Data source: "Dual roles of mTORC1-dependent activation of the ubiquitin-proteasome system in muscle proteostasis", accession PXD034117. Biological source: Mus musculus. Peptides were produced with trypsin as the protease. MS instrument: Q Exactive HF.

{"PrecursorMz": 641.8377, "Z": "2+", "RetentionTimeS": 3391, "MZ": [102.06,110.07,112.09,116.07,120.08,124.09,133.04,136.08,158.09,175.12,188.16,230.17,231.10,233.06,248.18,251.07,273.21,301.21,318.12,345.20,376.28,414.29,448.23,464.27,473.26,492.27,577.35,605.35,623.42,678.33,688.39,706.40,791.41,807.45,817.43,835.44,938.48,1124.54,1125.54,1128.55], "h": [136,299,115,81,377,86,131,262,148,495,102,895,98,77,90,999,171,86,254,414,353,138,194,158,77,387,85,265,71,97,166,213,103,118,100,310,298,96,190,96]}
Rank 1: [TMT6plex]-DFITEIC[Carbamidomethyl]R - almost certain
PTMs: a TMT 6/10/11-plex tag on the N-terminus and carbamidomethylation on C7 | Calculated mass: 1281.6590 Da | Backbone bonds with an ion: 6 of 7 | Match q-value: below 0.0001 | From protein: Polyribonucleotide nucleotidyltransferase 1, mitochondrial (Pnpt1, Q8K1R3) | Protein's organism: Mus musculus
What each peak is: imm. E 102.06 | imm. R-NH3 112.09 | imm. F 120.08 | imm. C(cam) 133.04 | y1-NH3 158.09 | y1 175.12 | intact tag 230.17 | int(TE) 231.10 | y2-NH3 318.12 | b1 345.20 | y3 448.23 | a2 464.27 | b2 492.27 | a3 577.35 | b3 605.35 | y5 678.33 | b4-H2O 688.39 | b4 706.40 | y6 791.41 | a5 807.45 | b5-H2O 817.43 | b5 835.44 | y7 938.48